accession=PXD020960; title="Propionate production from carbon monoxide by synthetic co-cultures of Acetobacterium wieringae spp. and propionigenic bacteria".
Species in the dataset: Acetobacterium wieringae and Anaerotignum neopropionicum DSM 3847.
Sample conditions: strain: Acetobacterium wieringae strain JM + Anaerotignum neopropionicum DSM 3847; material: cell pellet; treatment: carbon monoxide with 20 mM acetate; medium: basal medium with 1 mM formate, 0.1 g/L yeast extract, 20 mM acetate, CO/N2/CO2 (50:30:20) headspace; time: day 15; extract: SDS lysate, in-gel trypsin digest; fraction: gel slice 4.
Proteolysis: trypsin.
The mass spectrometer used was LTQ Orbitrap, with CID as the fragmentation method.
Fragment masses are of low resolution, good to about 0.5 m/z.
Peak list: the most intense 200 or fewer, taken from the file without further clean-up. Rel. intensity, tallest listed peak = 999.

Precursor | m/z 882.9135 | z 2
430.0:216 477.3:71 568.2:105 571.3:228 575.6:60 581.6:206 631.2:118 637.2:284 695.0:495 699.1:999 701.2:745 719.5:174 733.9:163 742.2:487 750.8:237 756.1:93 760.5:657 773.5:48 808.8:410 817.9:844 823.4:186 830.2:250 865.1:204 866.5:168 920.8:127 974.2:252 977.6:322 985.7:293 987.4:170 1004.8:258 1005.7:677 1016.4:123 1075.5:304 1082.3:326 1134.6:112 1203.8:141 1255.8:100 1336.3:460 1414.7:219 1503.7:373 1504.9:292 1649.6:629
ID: VFDDVNTTLESDPAEL
ID confidence: 0.90
Modifications: none
Calculated monoisotopic mass: 1763.8101 Da
Error: +1.3 ppm
Bond coverage: 4 of 15
Source protein: Copper amine oxidase-like N-terminal domain-containing protein (CLNEO_01590, A0A136WHZ4)
Stretches of unproven order: V1-D4, V5-N6, T7-L9, S11-L16
Ions assigned: b4 (477.3); y6 (631.2); y7 (760.5); b7-18 (773.5); b9-18 (987.4); b9 (1005.7); y10 (1075.5); b10 (1134.6)